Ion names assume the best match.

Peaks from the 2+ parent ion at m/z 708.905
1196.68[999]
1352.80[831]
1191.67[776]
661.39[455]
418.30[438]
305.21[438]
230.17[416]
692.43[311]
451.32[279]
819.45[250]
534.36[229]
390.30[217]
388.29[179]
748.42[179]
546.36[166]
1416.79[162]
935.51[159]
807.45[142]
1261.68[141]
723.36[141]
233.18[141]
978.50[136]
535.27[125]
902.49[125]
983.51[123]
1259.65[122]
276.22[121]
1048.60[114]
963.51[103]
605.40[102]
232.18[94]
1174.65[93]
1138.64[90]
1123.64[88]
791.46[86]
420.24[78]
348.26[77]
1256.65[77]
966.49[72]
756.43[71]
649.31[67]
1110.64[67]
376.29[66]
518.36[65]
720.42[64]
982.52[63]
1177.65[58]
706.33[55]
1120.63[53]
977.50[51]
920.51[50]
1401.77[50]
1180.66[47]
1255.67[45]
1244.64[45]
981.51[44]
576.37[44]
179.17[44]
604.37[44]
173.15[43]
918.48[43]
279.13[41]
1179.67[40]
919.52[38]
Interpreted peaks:
y_1 +K[TMTpro]	451.32
y_4 +SAM[Oxidation]	756.43
b_1 +[TMTpro]-L	418.30
b_2 +Q	546.36
b_3 +D	661.39
b_4 +S	748.42
b_5 +A	819.45
b_6 +M[Oxidation]	966.49
y_2-CH4SO	534.36
y_3-CH4SO	605.40
y_4-CH4SO	692.43
y_5-CH4SO	807.45
y_6-CH4SO	935.51
y_6-H2O	981.51
b_6-CH4SO	902.49
a_1	390.30
a_2	518.36
a_4	720.42
a_5	791.46
whole tag	305.21
Interpretation: [TMTpro]-LQDSAM[Oxidation]K[TMTpro]
Estimated probability: 0.99
Monoisotopic mass: 1415.7939 Da | Matched intensity: 38% | Bonds covered: 6 of 6 | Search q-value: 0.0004 | From protein: Cullin-5 (CUL5, Q93034) | Position in protein: 155-161 | Precursor neutral mass: 1415.795 Da | Residues whose order the peaks leave open: none

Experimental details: Taxonomy: Homo sapiens. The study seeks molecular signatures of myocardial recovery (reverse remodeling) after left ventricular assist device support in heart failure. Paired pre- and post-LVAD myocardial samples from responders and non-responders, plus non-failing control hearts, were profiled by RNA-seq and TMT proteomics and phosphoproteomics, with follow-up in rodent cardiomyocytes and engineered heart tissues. Enzyme used for proteolysis: trypsin. Spectra from Q Exactive HF-X. Where isotope peaks gave a fragment's charge, it was converted to its singly charged m/z.